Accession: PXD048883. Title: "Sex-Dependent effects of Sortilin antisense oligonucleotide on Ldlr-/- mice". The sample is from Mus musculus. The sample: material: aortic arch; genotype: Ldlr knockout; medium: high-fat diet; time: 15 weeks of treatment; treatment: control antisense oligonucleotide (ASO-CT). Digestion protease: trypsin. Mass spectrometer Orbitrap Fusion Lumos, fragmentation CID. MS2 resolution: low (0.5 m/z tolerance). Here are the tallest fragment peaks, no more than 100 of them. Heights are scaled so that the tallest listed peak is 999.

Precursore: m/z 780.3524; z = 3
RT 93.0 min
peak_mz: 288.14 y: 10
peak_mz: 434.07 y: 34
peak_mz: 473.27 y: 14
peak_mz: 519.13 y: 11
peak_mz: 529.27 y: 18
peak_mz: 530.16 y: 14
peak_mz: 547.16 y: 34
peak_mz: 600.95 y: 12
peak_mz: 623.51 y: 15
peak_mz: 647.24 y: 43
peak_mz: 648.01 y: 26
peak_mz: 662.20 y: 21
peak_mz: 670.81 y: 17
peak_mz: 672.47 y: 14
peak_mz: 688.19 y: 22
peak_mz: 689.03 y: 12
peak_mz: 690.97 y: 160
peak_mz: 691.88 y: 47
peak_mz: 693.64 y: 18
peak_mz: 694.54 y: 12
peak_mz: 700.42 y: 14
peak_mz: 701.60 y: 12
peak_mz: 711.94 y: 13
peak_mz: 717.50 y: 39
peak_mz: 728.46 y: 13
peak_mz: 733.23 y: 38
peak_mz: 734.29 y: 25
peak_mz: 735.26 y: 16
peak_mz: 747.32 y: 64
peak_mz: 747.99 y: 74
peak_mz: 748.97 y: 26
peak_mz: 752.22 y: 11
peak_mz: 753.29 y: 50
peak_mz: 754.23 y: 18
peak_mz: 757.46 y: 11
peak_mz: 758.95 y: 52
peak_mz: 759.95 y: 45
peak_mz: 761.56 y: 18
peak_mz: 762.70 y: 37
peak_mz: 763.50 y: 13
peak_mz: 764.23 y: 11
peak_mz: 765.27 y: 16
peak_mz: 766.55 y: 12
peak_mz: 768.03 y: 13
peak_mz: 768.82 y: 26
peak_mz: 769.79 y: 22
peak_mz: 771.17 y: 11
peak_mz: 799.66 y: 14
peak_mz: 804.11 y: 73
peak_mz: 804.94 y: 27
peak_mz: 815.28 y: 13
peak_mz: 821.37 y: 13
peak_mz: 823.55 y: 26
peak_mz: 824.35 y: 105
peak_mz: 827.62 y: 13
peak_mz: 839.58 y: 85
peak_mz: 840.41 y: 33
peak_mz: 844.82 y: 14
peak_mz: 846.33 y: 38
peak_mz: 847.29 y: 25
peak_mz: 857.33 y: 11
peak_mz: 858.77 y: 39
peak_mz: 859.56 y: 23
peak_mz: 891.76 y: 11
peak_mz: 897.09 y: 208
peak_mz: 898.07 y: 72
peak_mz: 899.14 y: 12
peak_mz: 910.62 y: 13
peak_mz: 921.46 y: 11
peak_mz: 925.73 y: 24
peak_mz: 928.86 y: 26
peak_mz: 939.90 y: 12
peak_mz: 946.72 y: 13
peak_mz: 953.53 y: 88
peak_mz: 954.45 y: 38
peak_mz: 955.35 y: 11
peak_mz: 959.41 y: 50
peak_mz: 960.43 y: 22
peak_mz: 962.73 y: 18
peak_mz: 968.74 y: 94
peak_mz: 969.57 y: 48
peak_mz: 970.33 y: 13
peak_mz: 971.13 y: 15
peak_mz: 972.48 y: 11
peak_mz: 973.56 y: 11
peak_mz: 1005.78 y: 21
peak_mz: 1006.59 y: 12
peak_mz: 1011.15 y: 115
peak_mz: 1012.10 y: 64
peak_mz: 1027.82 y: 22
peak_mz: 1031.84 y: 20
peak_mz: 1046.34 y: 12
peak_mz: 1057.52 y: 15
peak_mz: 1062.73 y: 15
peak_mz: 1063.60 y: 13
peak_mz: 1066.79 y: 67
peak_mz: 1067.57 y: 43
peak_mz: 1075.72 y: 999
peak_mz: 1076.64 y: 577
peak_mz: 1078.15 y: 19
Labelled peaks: 434.07 = b3 | 547.16 = b4 | 647.24 = y11++ | 662.20 = b5 | 690.97 = y12++ | 733.23 = b6 | 747.32 = y13++ | 839.58 = y15++ | 846.33 = b7 | 847.29 = b7 isotope | 897.09 = y16++ | 953.53 = y17++ | 959.41 = b8 | 960.43 = b8 isotope | 1011.15 = y18++ | 1075.72 = y19++
Proposed peptides:
  [Acetyl]-M[Oxidation]EDLDALLSDLETTTSHM[Oxidation]SR, probability 0.99
Modifications: acetylation on the N-terminus, oxidation on M1 and oxidation on M18
Chemical formula: C94H155N25O40S2
Mass error: +2.1 ppm
Backbone bonds with an ion: 9 of 19
Protein match: Transforming growth factor beta-1-induced transcript 1 protein (Tgfb1i1, Q62219)
Species: Mus musculus
Residues the ladder does not order: D10-R20